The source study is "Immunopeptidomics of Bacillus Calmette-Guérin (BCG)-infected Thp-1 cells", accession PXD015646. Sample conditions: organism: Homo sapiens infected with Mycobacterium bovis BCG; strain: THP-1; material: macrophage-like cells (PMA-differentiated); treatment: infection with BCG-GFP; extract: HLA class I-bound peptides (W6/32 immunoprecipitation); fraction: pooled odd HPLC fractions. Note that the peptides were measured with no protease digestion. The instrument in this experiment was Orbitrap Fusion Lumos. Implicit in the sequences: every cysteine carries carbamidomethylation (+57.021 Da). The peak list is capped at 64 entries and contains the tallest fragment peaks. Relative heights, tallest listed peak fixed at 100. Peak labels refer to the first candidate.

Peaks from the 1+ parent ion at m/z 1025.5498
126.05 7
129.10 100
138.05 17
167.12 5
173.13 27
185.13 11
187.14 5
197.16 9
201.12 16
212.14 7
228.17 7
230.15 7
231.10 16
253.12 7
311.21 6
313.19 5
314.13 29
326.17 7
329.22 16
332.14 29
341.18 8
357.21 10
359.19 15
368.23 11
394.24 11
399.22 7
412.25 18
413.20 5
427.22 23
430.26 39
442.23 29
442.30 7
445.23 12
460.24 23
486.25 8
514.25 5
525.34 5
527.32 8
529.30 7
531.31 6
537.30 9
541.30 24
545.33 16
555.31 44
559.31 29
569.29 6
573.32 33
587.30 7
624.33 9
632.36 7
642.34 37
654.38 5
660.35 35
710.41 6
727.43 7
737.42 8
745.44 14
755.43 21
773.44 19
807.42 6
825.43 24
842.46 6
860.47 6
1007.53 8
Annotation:
m/z 173.13: a2
m/z 201.12: b2
m/z 253.12: y2
m/z 314.13: int TET-18
m/z 329.22: b3
m/z 332.14: int TET
m/z 341.18: int KTE-18
m/z 359.19: int KTE
m/z 412.25: b4-18
m/z 430.26: b4
m/z 445.23: int TETI
m/z 460.24: int KTET
m/z 531.31: a5
m/z 541.30: b5-18
m/z 559.31: b5
m/z 632.36: a6
m/z 642.34: b6-18
m/z 660.35: b6
m/z 745.44: a7
m/z 755.43: b7-18
m/z 773.44: b7
m/z 807.42: y7-18
m/z 825.43: y7
m/z 842.46: b8-18
m/z 860.47: b8
m/z 1007.53: p-18
Proposed peptides:
- TVKTETISF: 0.99
Mods: none
Formula: C46H76N10O16
Calculated monoisotopic mass: 1024.5441 Da
Explained intensity: 49%
Cleavages seen: 7 of 8
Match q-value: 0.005
From protein: Band 4.1-like protein 3 (EPB41L3, Q9Y2J2)
Protein positions: 950-958
Neutral mass: 1024.543 Da